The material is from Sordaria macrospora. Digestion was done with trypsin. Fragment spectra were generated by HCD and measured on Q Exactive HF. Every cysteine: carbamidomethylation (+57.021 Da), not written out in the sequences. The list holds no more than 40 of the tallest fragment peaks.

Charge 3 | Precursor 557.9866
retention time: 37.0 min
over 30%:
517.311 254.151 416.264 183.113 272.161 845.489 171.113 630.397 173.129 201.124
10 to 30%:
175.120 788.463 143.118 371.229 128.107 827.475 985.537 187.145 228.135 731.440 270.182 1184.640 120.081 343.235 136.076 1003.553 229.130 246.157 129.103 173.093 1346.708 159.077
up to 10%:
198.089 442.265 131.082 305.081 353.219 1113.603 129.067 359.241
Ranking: {"VTAVVAGAGTGGTITGIAR": "very high, 99%"}
Theoretical neutral mass: 1670.9315 Da; From protein: Cystathionine beta-synthase (SMACR_09602, A0A8S8ZJL7); Species: Sordaria macrospora; Precursor neutral mass: 1670.938 Da; Stretches of unproven order: V1-T2, V5-A8, G9-T10
Interpreted peaks: 129.067 is internal AG; 131.082 is internal GT-CO; 143.118 is internal AV-CO; 159.077 is internal GT; 171.113 is internal AV; 173.093 is internal TA; 173.129 is a2; 175.120 is y1; 183.113 is b2-H2O; 201.124 is b2; 228.135 is internal VAG; 229.130 is y2-NH3; 246.157 is y2; 254.151 is b3-H2O; 270.182 is internal AVV; 272.161 is b3; 343.235 is a4; 353.219 is b4-H2O; 359.241 is y3; 371.229 is b4; 416.264 is y4; 517.311 is y5; 630.397 is y6; 731.440 is y7; 788.463 is y8; 827.475 is b10; 845.489 is y9; 985.537 is y11-H2O; 1003.553 is y11; 1113.603 is y13-H2O; 1184.640 is y14-H2O